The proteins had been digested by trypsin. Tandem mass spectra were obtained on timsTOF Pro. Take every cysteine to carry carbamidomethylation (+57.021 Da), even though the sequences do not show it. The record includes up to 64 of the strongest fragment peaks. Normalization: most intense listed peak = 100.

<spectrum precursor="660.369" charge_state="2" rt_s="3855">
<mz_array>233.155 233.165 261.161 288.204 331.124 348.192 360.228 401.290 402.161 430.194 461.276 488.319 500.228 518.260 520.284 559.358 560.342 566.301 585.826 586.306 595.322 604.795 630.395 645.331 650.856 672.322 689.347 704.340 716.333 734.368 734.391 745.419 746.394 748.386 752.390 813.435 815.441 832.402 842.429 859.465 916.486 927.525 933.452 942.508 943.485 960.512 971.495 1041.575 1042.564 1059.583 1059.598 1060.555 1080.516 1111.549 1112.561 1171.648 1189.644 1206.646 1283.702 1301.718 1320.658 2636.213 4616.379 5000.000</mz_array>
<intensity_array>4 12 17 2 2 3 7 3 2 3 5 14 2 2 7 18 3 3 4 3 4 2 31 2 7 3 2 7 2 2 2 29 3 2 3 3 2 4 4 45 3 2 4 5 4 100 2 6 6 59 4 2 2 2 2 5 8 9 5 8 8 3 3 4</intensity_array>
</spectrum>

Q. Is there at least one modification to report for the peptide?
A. No modifications to list.

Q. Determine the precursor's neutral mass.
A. A neutral mass of 1318.723 Da follows from (m/z − 1.00728) × 2.

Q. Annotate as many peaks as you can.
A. {"288.204": "y2 +LR", "401.290": "y3 +I", "488.319": "y4 +S", "559.358": "y5 +A", "630.395": "y6 +A", "745.419": "y7 +D", "859.465": "y8 +N", "960.512": "y9 +T", "1059.583": "y10 +V", "1206.646": "y11 +F", "261.161": "b2 +LF", "360.228": "b3 +V", "461.276": "b4 +T", "842.429": "y8-NH3", "942.508": "y9-H2O", "943.485": "y9-NH3", "1041.575": "y10-H2O", "1042.564": "y10-NH3", "595.322": "y11-NH3++", "233.165": "a2", "331.124": "int TND", "348.192": "int FVT", "402.161": "int TNDA", "430.194": "int VTND"}

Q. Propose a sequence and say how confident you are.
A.
#1 LFVTNDAASILR (high)

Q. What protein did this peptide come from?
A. T-complex protein 1 subunit theta (XAT740_LOCUS13466, A0A814H5G8, Adineta ricciae), residues 63 to 74; it is shared, with other genes numbering 6.